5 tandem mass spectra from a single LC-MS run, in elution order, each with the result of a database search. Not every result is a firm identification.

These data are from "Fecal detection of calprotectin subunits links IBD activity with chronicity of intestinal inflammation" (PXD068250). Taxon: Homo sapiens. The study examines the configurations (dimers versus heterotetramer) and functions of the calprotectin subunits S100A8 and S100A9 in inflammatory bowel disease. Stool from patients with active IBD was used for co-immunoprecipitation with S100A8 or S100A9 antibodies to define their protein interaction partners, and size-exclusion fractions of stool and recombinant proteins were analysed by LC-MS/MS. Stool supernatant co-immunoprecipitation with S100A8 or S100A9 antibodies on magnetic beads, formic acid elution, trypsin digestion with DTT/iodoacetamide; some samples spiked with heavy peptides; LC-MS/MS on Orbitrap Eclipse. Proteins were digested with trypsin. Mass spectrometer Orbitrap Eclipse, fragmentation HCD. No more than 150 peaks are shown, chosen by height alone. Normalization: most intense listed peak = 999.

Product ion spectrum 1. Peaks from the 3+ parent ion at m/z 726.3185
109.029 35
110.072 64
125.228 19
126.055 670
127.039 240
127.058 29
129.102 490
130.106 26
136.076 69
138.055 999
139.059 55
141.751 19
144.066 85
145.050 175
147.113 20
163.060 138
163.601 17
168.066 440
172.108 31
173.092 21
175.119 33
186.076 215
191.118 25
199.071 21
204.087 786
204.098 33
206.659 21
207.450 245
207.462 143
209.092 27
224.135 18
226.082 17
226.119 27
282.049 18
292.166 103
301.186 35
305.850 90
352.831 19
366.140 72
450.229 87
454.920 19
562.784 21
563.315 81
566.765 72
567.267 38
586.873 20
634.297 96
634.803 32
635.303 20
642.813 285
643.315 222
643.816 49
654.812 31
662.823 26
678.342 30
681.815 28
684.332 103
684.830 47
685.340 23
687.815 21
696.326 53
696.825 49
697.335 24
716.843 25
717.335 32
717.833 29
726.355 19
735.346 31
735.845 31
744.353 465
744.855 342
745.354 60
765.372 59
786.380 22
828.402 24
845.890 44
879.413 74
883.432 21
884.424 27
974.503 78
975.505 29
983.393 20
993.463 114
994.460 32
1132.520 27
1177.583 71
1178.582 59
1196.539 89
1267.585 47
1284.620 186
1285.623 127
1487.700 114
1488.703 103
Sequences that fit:
#1 YKN[+892.3172]NSDISSTR, 90%
Chemical formula: C86H141N19O46; Calculated mass: 2175.9278 Da
Peak assignments: 136.076 (immonium Y), 138.055 (HexNAc fragment), 139.059 (HexNAc fragment isotope), 144.066 (HexNAc fragment), 168.066 (HexNAc-2H2O), 175.119 (y_1), 186.076 (HexNAc-H2O), 204.087 (HexNAc), 292.166 (b_2), 366.140 (HexHexNAc), 450.229 (y_4), 563.315 (y_5), 642.813 (Y0++), 643.315 (Y0++ isotope), 643.816 (Y0++ 2nd isotope), 678.342 (y_6), 744.353 (Y1++), 744.855 (Y1++ isotope), 745.354 (Y1++ 2nd isotope), 765.372 (y_7), 845.890 (Y2++), 879.413 (y_8), 993.463 (y_9), 994.460 (y_9 isotope), 1284.620 (Y0), 1285.623 (Y0 isotope), 1487.700 (Y1), 1488.703 (Y1 isotope)

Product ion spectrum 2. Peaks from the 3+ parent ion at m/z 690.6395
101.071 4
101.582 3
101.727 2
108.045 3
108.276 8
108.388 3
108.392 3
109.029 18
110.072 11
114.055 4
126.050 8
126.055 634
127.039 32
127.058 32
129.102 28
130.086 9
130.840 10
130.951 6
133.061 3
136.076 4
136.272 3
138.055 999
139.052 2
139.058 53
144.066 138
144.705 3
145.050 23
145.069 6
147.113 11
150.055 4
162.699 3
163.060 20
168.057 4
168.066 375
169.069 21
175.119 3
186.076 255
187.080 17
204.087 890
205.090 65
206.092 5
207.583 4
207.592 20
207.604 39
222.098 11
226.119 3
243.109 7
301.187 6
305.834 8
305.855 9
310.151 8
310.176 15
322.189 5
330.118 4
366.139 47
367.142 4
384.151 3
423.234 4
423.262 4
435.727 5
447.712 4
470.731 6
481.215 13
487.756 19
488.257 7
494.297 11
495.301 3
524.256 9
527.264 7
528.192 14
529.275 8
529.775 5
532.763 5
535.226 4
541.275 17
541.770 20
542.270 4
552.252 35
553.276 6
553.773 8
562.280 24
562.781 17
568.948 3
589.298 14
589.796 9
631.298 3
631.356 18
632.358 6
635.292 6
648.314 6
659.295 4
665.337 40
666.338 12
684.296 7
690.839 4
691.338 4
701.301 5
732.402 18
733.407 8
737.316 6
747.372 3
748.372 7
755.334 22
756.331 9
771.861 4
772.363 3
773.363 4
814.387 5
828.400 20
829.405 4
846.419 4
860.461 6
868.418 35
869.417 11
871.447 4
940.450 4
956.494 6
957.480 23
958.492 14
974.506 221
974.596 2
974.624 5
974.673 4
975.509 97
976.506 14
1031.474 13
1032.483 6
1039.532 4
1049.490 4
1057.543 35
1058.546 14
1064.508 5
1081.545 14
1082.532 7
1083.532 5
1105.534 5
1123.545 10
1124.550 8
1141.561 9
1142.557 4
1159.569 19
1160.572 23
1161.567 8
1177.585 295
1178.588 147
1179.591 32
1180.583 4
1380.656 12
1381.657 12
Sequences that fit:
#1 N[+1095.3966]QTHAIYK, 90%
Chemical formula: C85H136N16O43; Calculated mass: 2068.8947 Da
Peak assignments: 101.071 (immonium Q), 110.072 (immonium H), 129.102 (y_1-H2O), 138.055 (HexNAc fragment), 139.058 (HexNAc fragment isotope), 144.066 (HexNAc fragment), 145.069 (HexNAc fragment isotope), 147.113 (y_1), 168.066 (HexNAc-2H2O), 169.069 (HexNAc-2H2O isotope), 186.076 (HexNAc-H2O), 187.080 (HexNAc-H2O isotope), 204.087 (HexNAc), 205.090 (HexNAc isotope), 206.092 (HexNAc 2nd isotope), 310.151 (int THA), 310.176 (y_2), 322.189 (int HAI), 366.139 (HexHexNAc), 367.142 (HexHexNAc isotope), 423.234 (int THAI), 481.215 (b_4), 487.756 (Y0++), 488.257 (Y0++ isotope), 494.297 (y_4), 495.301 (y_4 isotope), 524.256 (a_5), 528.192 (Hex2HexNAc), 552.252 (b_5), 589.298 (Y1++), 589.796 (Y1++ isotope), 631.356 (y_5), 632.358 (y_5 isotope), 665.337 (b_6), 666.338 (b_6 isotope), 732.402 (y_6), 733.407 (y_6 isotope), 828.400 (b_7), 829.405 (b_7 isotope), 974.506 (Y0), 1177.585 (Y1), 1178.588 (Y1 isotope), 1179.591 (Y1 2nd isotope), 1380.656 (Y2), 1381.657 (Y2 isotope)

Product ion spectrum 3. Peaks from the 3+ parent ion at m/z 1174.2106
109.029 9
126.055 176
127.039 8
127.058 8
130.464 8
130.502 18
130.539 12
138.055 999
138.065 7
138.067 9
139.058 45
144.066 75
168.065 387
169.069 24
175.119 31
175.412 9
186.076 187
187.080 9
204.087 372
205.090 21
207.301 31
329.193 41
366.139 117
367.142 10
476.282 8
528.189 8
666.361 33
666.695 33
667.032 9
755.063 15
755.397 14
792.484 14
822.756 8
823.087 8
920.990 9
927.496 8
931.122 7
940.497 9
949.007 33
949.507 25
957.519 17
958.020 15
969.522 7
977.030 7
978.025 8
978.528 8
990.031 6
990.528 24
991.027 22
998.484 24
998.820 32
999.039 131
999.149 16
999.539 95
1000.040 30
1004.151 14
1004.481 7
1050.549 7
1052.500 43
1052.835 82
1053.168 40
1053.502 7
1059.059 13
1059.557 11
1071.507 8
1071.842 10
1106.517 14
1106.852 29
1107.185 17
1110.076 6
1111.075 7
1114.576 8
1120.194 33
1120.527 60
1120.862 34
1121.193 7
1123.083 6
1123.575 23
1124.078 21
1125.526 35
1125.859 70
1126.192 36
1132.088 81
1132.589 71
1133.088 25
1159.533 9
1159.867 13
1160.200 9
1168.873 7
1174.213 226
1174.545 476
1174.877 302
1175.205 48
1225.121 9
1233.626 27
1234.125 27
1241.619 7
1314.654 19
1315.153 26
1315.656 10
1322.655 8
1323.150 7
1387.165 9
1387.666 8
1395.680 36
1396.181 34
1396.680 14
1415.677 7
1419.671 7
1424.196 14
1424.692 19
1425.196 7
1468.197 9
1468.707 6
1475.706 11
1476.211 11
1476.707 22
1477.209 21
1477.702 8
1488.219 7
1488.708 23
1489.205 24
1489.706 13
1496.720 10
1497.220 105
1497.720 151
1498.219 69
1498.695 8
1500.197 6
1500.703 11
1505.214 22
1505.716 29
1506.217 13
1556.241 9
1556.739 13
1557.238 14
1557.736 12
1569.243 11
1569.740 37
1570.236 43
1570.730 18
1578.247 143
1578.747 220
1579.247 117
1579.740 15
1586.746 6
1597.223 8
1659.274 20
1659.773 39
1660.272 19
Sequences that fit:
#1 TARPPLREQQFN[+1606.5867]STIR, 90%
Chemical formula: C144H238N32O69; Calculated mass: 3519.6098 Da
Peak assignments: 138.055 (HexNAc fragment), 139.058 (HexNAc fragment isotope), 144.066 (HexNAc fragment), 168.065 (HexNAc-2H2O), 169.069 (HexNAc-2H2O isotope), 175.119 (y_1), 186.076 (HexNAc-H2O), 187.080 (HexNAc-H2O isotope), 204.087 (HexNAc), 205.090 (HexNAc isotope), 329.193 (b_3), 366.139 (HexHexNAc), 367.142 (HexHexNAc isotope), 755.063 (Y1+Fuc+++), 755.397 (Y1+Fuc+++ isotope), 792.484 (b_7), 957.519 (Y0++), 958.020 (Y0++ isotope), 1059.059 (Y1++), 1059.557 (Y1++ isotope), 1132.088 (Y1+Fuc++), 1132.589 (Y1+Fuc++ isotope), 1133.088 (Y1+Fuc++ 2nd isotope), 1174.213 (precursor+++), 1174.545 (precursor+++ isotope), 1174.877 (precursor+++ 2nd isotope), 1175.205 (precursor+++ 3rd isotope), 1233.626 (Y2+Fuc++), 1234.125 (Y2+Fuc++ isotope)

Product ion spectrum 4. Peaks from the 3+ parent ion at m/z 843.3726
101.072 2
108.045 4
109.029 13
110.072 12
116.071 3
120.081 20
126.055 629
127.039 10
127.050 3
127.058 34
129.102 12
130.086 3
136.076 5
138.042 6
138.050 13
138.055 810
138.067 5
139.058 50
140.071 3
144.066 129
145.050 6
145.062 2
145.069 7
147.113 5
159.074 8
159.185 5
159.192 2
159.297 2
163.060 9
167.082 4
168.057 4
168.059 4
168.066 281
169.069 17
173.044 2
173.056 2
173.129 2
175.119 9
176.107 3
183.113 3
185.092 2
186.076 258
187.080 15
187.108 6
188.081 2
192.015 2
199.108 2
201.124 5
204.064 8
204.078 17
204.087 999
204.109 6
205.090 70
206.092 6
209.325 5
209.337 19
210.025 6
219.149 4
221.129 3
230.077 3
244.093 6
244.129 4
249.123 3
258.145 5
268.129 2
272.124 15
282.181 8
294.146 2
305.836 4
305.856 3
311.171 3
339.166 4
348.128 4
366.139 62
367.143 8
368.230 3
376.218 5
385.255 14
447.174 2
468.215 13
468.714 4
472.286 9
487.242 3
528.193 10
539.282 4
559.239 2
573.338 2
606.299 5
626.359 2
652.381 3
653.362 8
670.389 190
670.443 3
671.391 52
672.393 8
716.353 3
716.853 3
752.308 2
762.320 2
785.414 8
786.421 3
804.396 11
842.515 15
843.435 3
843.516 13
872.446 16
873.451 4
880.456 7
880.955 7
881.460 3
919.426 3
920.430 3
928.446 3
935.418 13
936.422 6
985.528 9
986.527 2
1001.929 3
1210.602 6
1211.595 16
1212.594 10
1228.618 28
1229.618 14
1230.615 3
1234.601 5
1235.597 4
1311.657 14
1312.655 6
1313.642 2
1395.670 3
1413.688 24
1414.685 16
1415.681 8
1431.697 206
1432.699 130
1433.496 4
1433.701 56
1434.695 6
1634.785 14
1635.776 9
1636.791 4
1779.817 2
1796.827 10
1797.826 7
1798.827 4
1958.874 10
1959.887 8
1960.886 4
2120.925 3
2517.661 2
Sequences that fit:
#1 EN[+1298.4760]ISDPTSPLR via the M+1 peak, 90%
Chemical formula: C101H167N19O55; Calculated mass: 2526.0855 Da
Peak assignments: 138.055 (HexNAc fragment), 139.058 (HexNAc fragment isotope), 144.066 (HexNAc fragment), 145.069 (HexNAc fragment isotope), 167.082 (int SP-H2O), 168.066 (HexNAc-2H2O), 169.069 (HexNAc-2H2O isotope), 173.129 (int IS-CO), 183.113 (int IS-H2O), 185.092 (int SP), 186.076 (HexNAc-H2O), 187.080 (HexNAc-H2O isotope), 188.081 (HexNAc-H2O 2nd isotope), 199.108 (int PT), 201.124 (int IS), 204.087 (HexNAc), 205.090 (HexNAc isotope), 206.092 (HexNAc 2nd isotope), 366.139 (HexHexNAc), 367.143 (HexHexNAc isotope), 385.255 (y_3), 528.193 (Hex2HexNAc), 670.389 (y_6), 671.391 (y_6 isotope), 672.393 (y_6 2nd isotope), 872.446 (y_8), 873.451 (y_8 isotope), 1228.618 (Y0), 1229.618 (Y0 isotope), 1230.615 (Y0 2nd isotope), 1431.697 (Y1), 1432.699 (Y1 isotope), 1433.701 (Y1 2nd isotope), 1434.695 (Y1 3rd isotope), 1634.785 (Y2), 1635.776 (Y2 isotope), 1636.791 (Y2 2nd isotope)

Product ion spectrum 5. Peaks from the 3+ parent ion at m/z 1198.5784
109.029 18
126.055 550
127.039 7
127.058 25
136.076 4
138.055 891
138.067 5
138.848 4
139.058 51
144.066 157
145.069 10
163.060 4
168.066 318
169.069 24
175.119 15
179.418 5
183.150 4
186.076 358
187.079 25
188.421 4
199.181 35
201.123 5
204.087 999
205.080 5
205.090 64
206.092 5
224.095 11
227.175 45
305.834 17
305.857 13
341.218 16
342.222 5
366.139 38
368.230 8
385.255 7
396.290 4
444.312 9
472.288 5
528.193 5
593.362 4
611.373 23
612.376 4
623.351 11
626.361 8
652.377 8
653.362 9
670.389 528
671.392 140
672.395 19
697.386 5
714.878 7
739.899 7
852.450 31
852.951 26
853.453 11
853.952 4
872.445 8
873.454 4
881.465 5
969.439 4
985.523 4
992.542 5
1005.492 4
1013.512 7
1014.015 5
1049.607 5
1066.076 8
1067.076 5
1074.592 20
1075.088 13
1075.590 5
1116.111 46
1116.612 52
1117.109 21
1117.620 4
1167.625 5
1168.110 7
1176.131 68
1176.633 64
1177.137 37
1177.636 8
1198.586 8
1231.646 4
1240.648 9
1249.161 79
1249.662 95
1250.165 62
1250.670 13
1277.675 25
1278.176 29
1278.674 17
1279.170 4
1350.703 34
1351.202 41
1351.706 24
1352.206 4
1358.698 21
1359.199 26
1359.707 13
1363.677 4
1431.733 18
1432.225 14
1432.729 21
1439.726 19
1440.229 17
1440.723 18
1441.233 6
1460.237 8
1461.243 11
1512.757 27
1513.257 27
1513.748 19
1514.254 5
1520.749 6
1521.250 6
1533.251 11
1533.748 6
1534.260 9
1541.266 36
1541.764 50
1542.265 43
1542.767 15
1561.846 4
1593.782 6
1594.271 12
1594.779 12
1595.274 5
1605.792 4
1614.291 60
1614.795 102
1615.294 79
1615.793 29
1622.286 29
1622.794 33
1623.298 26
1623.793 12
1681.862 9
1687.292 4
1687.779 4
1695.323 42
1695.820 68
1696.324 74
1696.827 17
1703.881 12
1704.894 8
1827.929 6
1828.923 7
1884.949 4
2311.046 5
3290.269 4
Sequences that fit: unidentified